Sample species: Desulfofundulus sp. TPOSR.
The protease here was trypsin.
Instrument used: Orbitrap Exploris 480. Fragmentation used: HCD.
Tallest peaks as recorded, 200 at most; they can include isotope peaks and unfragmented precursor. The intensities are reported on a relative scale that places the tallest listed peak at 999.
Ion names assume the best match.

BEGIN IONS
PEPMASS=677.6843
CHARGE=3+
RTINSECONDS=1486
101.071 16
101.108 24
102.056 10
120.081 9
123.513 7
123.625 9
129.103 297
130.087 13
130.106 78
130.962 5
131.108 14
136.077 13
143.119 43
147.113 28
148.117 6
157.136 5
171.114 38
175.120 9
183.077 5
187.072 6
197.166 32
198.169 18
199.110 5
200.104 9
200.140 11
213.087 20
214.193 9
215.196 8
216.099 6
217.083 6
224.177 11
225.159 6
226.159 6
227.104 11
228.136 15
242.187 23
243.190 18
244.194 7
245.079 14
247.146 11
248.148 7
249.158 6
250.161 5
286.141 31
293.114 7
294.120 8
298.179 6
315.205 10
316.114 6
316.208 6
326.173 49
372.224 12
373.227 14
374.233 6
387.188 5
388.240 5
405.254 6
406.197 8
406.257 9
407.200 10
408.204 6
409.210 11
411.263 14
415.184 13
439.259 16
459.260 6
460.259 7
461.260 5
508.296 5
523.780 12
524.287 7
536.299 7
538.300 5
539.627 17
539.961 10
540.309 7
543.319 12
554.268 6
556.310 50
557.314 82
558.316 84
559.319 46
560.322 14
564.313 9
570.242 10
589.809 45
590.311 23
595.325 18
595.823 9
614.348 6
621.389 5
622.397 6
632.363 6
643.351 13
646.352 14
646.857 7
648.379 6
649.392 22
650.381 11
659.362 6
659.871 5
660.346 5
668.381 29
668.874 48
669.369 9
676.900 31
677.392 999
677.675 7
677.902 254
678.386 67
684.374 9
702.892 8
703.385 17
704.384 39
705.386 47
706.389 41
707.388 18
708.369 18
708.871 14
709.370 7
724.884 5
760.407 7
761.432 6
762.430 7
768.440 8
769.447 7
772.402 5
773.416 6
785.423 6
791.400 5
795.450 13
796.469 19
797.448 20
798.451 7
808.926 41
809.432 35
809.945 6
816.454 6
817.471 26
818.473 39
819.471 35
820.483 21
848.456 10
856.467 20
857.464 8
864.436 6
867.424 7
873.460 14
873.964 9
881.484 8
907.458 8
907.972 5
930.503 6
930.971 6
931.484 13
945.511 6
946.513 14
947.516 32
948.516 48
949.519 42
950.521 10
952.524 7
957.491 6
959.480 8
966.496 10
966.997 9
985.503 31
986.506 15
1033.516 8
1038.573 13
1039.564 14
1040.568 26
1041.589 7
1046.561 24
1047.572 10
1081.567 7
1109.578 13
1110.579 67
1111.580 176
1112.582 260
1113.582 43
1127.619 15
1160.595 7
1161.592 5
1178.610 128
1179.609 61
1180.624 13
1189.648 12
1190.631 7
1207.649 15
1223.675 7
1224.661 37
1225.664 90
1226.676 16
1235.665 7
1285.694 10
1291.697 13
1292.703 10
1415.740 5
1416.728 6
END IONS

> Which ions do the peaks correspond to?
- 147.113: y1 +K
- 881.484: y7
- 1081.567: y9 +EA
- 1178.610: y10 +P
- 589.809: y10²⁺
- 1291.697: y11 +L
- 646.352: y11²⁺
- 702.892: y12²⁺ +L
- 760.407: y13²⁺ +D
- 873.460: y15²⁺ +EP
- 930.971: y16²⁺ +N[Deamidated]
- 966.496: y17²⁺ +A
- 171.114: b2 +VA
- 286.141: b3 +N[Deamidated]
- 415.184: b4 +E
- 129.103: y1-H2O
- 130.087: y1-NH3
- 614.348: y5-NH3
- 1160.595: y10-H2O
- 957.491: y17-H2O²⁺
- 143.119: a2
- 387.188: a4
- 101.071: imm(Q)
- 101.108: imm(K)
- 102.056: imm(E)
- 136.077: imm(Y)
- 130.106: y1-H2O iso1
- 131.108: y1-H2O iso2
- 148.117: y1 iso1
- 590.311: y10²⁺ iso1
- 646.857: y11²⁺ iso1
- 873.964: y15²⁺ iso1
- 966.997: y17²⁺ iso1
- 1161.592: y10-H2O iso1
- 1179.609: y10 iso1
- 1292.703: y11 iso1

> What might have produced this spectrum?
VAN[Deamidated]EPDLLPEASYKEQVK, 0.99

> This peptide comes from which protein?
Pyrimidine-nucleoside phosphorylase (SAMN02745219_02242, A0A1M6I886, Desulfofundulus thermosubterraneus), residues 322 to 339.